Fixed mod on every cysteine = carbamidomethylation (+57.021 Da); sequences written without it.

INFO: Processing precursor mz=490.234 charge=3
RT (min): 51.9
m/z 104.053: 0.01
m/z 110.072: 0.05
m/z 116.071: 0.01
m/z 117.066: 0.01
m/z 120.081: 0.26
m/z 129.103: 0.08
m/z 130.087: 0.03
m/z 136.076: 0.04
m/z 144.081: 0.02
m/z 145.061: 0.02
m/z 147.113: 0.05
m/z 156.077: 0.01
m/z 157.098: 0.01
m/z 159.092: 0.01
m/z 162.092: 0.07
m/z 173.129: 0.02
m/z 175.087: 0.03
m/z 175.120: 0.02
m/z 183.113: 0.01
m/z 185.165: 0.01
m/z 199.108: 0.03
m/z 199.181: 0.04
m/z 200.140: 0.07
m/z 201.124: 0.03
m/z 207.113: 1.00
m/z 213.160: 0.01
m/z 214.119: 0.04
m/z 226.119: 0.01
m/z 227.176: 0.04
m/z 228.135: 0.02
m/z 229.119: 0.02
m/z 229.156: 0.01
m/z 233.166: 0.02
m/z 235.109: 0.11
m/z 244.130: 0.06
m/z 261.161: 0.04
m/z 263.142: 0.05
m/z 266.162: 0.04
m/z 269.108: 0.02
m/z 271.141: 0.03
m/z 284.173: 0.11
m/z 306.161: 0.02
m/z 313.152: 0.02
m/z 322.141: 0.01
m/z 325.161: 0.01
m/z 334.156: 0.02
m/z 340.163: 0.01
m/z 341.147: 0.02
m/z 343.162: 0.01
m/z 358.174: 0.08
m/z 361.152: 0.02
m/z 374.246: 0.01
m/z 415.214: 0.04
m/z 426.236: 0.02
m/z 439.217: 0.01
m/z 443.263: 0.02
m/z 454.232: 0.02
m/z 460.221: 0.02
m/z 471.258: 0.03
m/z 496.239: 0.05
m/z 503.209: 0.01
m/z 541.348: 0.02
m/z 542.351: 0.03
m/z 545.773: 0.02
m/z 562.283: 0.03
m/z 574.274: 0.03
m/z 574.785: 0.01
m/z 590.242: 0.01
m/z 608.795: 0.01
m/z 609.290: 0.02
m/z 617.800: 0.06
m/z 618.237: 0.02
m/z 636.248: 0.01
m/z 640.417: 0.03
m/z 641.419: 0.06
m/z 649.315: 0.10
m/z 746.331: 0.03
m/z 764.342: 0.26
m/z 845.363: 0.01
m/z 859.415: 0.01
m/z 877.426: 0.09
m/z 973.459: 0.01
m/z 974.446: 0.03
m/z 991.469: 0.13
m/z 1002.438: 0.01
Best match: SFSGVNIDSFMHK
Confidence in the match: near certain
Runners-up: nothing close
Formula: C65H97N17O20S; Explained intensity: 77%; Cleavages seen: 11 of 12; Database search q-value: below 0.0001; Neutral mass: 1467.680 Da; Order not fixed by the main ion series: S1-F2
Fragment assignments:
- 104.053: imm. M
- 110.072: imm. H
- 117.066: internal SG-CO
- 120.081: imm. F
- 129.103: y1-H2O
- 130.087: y1-NH3
- 145.061: internal SG
- 147.113: y1
- 157.098: internal GV
- 200.140: internal NI-CO
- 201.124: internal ID-CO
- 207.113: a2
- 214.119: internal VN
- 226.119: internal SGV-H2O
- 228.135: internal NI
- 229.119: internal ID
- 235.109: b2
- 244.130: internal SGV
- 266.162: y2-H2O
- 269.108: internal MH
- 271.141: internal GVN
- 284.173: y2
- 322.141: b3
- 325.161: y5^2
- 343.162: internal NID
- 358.174: internal SGVN
- 361.152: b4-H2O
- 415.214: y3
- 439.217: y7^2
- 460.221: b5-H2O
- 496.239: y8^2
- 503.209: internal SFMH
- 545.773: y9^2
- 562.283: y4
- 608.795: y11-H2O^2
- 609.290: y11-NH3^2
- 617.800: y11^2
- 649.315: y5
- 746.331: y6-H2O
- 764.342: y6
- 859.415: y7-H2O
- 877.426: y7
- 973.459: y8-H2O
- 974.446: y8-NH3
- 991.469: y8

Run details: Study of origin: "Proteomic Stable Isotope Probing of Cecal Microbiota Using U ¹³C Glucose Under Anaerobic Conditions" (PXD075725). Sample conditions: organism: mouse cecal microbiota; treatment: 100% U-13C glucose labelling; medium: deoxygenated M9 medium with 0.3 g/L sodium thioglycolate; setting: anaerobic incubation. Proteolytic enzyme: trypsin. Fragmentation was carried out by HCD, with Orbitrap Fusion Lumos as the instrument.